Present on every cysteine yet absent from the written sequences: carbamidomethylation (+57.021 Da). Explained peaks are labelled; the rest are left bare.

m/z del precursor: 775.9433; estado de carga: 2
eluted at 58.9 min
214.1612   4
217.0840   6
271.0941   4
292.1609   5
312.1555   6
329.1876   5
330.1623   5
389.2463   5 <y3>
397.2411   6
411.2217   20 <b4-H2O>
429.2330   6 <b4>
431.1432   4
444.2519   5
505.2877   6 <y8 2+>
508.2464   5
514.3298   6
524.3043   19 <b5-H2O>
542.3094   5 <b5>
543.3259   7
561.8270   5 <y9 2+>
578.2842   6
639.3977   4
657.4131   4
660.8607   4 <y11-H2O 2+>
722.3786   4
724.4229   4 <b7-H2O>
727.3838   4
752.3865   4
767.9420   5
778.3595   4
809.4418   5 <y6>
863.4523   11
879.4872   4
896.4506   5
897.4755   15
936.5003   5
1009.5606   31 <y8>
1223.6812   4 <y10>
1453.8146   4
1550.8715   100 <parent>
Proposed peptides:
  VLDTIISYKEELK	90%
Mods: none
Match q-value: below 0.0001
Neutral mass: 1549.872 Da

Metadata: Source species: Flavobacterium johnsoniae. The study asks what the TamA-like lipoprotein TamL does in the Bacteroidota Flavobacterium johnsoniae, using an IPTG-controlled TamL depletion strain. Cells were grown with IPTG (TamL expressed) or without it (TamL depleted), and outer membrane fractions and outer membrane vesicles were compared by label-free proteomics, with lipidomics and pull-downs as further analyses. Recorded for this sample: medium: CYE medium. Proteins were digested with trypsin. Run on timsTOF Pro.